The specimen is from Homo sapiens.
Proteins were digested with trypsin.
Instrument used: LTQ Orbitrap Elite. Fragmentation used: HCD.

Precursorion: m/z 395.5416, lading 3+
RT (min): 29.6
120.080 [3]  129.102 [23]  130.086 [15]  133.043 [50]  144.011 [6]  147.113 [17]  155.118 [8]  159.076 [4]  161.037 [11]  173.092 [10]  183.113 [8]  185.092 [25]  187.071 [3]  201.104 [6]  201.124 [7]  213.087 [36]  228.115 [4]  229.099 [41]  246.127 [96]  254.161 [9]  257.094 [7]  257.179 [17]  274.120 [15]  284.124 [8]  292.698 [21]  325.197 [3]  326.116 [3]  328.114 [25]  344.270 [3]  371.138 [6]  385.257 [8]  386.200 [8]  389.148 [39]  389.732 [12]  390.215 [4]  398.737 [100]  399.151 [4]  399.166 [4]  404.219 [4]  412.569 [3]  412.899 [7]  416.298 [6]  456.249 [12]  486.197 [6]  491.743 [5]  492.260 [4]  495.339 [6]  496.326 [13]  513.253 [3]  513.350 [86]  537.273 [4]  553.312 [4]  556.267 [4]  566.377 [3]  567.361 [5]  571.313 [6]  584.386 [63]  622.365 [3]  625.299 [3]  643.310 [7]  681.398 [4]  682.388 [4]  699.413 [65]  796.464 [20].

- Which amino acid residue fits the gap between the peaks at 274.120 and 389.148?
  The residue mass of aspartate (D) is 115.027, which matches the gap of 115.028.

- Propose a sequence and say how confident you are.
  1) C(cam)LDPDAPRIK - firm

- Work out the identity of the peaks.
  * 129.102 = y1-H2O
* 130.086 = y1-NH3
* 133.043 = a1
* 147.113 = y1
* 159.076 = internal DA-CO
* 185.092 = internal DP-CO
* 187.071 = internal DA
* 213.087 = internal DP
* 246.127 = a2
* 254.161 = internal PR
* 257.179 = y4++
* 274.120 = b2
* 284.124 = internal PDA
* 292.698 = y5++
* 325.197 = internal APR
* 328.114 = internal DPD
* 371.138 = b3-H2O
* 389.148 = b3
* 389.732 = y7-H2O++
* 398.737 = y7++
* 399.151 = internal DPDA
* 416.298 = y3
* 456.249 = y8++
* 486.197 = b4
* 495.339 = y4-H2O
* 496.326 = y4-NH3
* 513.350 = y4
* 537.273 = internal PDAPR
* 567.361 = y5-NH3
* 584.386 = y5
* 681.398 = y6-H2O
* 682.388 = y6-NH3
* 699.413 = y6
* 796.464 = y7

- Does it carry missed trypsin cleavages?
  The enzyme failed to cut after R8, giving a count of 1.

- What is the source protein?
  Platelet basic protein (PPBP, P02775), residues 105 to 114.

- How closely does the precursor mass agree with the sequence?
  The calculated value is m/z 395.5413, and the resulting error is +0.9 ppm.